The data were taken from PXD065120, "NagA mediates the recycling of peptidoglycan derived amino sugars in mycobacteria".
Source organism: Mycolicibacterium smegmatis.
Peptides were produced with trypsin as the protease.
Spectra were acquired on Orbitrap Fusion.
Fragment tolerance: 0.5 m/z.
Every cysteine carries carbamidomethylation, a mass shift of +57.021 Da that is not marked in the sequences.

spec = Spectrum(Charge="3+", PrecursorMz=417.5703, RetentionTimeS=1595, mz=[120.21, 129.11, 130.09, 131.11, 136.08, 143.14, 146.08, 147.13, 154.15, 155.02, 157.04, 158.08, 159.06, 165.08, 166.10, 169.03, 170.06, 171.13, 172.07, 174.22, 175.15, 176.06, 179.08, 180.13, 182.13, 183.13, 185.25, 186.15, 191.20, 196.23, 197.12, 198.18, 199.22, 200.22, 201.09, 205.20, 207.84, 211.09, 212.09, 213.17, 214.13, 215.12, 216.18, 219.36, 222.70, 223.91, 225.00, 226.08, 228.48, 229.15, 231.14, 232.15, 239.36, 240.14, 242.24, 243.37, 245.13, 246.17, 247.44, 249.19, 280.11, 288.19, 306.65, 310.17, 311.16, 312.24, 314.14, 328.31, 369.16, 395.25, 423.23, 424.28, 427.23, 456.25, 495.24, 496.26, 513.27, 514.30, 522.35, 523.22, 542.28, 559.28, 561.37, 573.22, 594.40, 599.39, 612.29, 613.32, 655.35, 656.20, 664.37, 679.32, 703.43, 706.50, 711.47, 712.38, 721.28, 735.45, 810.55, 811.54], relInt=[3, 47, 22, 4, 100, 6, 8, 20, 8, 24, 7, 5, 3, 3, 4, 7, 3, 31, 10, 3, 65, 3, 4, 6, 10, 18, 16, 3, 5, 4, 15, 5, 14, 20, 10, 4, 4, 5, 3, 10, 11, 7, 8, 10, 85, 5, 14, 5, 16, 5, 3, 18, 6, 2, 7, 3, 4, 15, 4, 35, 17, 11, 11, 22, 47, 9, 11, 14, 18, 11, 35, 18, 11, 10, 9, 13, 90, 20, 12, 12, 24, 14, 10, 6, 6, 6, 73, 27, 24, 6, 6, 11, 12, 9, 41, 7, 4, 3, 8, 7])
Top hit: QAQLVVVGSHGR (99%)
Chemical formula: C53H91N19O16
Monoisotopic mass: 1249.6891 Da
Share of listed intensity explained: 41%
Cleavages seen: 10 of 11
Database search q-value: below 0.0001
Order not shown by the fragments: Q1-A2
Fragment annotation:
175.15	y1
232.15	y2
369.16	y3
185.25	y3(2+)
456.25	y4
513.27	y5
612.29	y6
306.65	y6(2+)
711.47	y7
810.55	y8
200.22	b2
328.31	b3
214.13	y2-H2O
495.24	y5-H2O
496.26	y5-NH3
182.13	b2-H2O
183.13	b2-NH3
310.17	b3-H2O
423.23	b4-H2O
522.35	b5-H2O
311.16	b6-H2O(2+) or b3-NH3
514.30	y5 isotope
613.32	y6 isotope
712.38	y7 isotope